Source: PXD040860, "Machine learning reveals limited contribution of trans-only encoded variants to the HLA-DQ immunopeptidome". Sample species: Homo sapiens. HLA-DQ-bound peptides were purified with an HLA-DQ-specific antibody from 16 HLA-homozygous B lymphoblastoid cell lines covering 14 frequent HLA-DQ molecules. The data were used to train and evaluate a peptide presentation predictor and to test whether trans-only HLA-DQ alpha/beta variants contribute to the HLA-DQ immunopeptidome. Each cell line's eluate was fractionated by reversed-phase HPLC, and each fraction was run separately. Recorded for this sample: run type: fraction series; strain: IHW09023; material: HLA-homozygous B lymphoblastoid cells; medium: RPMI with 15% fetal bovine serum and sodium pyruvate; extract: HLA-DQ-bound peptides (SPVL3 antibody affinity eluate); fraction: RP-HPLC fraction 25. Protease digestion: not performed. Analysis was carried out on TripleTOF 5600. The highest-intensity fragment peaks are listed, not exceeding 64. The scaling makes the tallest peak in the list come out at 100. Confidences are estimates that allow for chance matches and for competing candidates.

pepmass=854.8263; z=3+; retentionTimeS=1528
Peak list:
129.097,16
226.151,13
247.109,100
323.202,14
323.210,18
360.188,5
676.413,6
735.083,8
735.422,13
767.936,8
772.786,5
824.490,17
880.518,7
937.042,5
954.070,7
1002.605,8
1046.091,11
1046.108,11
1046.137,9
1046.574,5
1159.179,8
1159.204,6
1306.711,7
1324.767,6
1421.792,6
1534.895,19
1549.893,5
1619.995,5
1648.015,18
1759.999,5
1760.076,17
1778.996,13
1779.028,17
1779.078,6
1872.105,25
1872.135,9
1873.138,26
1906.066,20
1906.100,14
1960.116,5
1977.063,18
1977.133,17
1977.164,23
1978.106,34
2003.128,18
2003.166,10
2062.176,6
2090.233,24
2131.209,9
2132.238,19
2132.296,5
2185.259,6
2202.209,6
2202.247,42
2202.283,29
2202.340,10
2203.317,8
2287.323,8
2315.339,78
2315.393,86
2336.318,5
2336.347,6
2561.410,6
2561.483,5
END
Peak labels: y2 = 247.109, y3 = 360.188, b2 = 226.151, b3 = 323.210, b14 = 1549.893, b16 = 1759.999, b16++ = 880.518, b17 = 1873.138, b17++ = 937.042, b18++ = 1002.605, b19 = 2132.238, b20 = 2203.317, b20-H2O = 2185.259
Leading candidate: PKPPKPVSKMRMATPLLMQALPM, 90%
Modified residues: none | Calculated monoisotopic mass: 2561.4082 Da | Mass error: +19.1 ppm | Intensity explained: 23% | Protein's organism: Homo sapiens | Order taken from the database: P1-K2, P4-T14, P15-L16, P22-M23